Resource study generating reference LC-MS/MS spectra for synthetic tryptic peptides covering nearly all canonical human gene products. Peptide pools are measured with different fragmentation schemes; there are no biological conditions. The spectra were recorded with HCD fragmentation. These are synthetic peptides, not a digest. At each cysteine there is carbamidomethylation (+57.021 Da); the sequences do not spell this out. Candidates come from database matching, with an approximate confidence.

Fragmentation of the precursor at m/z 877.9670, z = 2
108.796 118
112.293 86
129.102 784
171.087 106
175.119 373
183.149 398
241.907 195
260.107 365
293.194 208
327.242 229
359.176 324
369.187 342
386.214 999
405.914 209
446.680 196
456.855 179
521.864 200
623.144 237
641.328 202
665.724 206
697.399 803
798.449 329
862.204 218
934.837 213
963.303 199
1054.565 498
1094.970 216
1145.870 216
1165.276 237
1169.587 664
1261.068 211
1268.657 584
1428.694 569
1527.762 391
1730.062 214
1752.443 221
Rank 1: KVVCVDQQTPTIPNR (0.99)
Mods: only the fixed ones
Molecular formula: C74H127N23O24S
Calculated mass: 1753.9145 Da
Precursor error: +2.8 ppm
Bonds covered: 9 of 14
Observed mass: 1753.919 Da
Order not shown by the fragments: K1-V2, P10-I12, P13-N14
Assignments: 175.119 y1 | 386.214 y3 | 697.399 y6 | 798.449 y7 | 1054.565 y9 | 1169.587 y10 | 1268.657 y11 | 1428.694 y12 | 1527.762 y13 | 327.242 b3 | 369.187 y3-NH3 | 260.107 int. VC | 359.176 int. VVC